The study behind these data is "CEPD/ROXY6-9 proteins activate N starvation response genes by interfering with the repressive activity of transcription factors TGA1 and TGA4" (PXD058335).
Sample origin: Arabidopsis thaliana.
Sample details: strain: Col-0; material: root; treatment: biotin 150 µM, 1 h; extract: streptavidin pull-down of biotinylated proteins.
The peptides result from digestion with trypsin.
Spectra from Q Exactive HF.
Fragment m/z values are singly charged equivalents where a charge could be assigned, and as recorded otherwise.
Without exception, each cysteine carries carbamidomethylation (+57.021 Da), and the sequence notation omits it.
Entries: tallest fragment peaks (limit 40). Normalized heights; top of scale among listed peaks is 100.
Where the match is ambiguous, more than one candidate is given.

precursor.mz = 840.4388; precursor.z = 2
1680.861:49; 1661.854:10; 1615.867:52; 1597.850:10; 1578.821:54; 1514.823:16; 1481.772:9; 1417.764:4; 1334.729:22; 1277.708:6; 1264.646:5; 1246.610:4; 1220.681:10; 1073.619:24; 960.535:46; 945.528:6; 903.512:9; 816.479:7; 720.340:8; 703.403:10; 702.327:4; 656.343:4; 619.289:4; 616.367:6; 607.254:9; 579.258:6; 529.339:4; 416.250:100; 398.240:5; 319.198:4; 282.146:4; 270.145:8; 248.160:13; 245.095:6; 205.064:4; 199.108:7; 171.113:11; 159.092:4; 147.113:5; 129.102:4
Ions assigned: y1 +K (147.113); y2 +T (248.160); y3 +A (319.198); y4 +P (416.250); y5 +L (529.339); y6 +S (616.367); y7 +S (703.403); y8 +L (816.479); y9 +S (903.512); y10 +G (960.535); y11 +L (1073.619); y12 +F (1220.681); y13 +G (1277.708); y14 +G (1334.729); y15 +M(ox) (1481.772); y16 +P (1578.821); b2 +TP (199.108); b6 (607.254); b7 +L (720.340); y1-H2O (129.102); y4-H2O (398.240); y15-CH4SO (1417.764); y16-CH4SO (1514.823); b3-CH4SO (282.146); b7-CH4SO (656.343); b7-H2O (702.327); b13-H2O (1246.610); a2 (171.113); a6 (579.258); internal-M(ox)G (205.064); internal-PM(ox) (245.095); internal-PAT (270.145); internal-PM(ox)GGFL (619.289)
Match: TPM(ox)GGFLGSLSSLPATK
P(correct): 0.99
Also possible: -
Modified residues: oxidation on M3
Molecular formula: C74H122N18O24S
Error: +1.8 ppm
Intensity explained: 76%
Bonds covered: 16 of 16
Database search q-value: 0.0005
Neutral mass: 1678.863 Da